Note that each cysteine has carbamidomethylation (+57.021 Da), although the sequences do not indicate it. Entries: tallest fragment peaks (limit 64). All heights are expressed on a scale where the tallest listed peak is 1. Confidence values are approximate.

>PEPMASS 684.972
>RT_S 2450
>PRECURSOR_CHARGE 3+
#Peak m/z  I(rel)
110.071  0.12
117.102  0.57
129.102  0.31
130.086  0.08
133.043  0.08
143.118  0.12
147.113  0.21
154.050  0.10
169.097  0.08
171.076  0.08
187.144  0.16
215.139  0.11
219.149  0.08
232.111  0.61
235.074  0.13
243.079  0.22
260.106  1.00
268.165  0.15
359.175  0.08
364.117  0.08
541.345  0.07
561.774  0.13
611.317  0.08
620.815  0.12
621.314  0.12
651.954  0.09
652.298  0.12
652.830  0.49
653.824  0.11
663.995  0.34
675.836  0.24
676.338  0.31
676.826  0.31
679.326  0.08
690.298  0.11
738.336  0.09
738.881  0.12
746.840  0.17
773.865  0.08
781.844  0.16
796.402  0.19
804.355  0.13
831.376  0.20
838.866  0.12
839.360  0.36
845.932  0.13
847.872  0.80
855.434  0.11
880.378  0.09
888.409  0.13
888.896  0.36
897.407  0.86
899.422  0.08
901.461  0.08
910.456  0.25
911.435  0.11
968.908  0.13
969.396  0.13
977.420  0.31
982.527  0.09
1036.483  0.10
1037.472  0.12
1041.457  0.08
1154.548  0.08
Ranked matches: {"VCVSDINNDHSKHEGLDN": 0.90}
Mods: only the fixed ones
Formula: C82H129N27O33S
Bonds covered: 8 of 17
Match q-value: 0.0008
Neutral mass: 2051.894 Da
Peak annotations:
260.106,b_2
897.407,y_16++
847.872,y_15++
232.111,a_2
888.896,y_16-NH3++
839.360,y_15-NH3++
977.420,y_17++
746.840,y_13++
804.355,y_14++
968.908,y_17-NH3++
838.866,y_15-H2O++
110.071,H immonium
690.298,y_12++
1036.483,y_9
651.954,y_17+++
738.336,y_13-NH3++
133.043,C(cam) immonium
899.422,y_8
359.175,b_3

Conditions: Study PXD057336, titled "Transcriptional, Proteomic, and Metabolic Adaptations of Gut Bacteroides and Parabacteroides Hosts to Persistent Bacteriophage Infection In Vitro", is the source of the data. Enzymatic digestion was performed using trypsin. Instrument used: Orbitrap Exploris 480. Fragmentation used: HCD.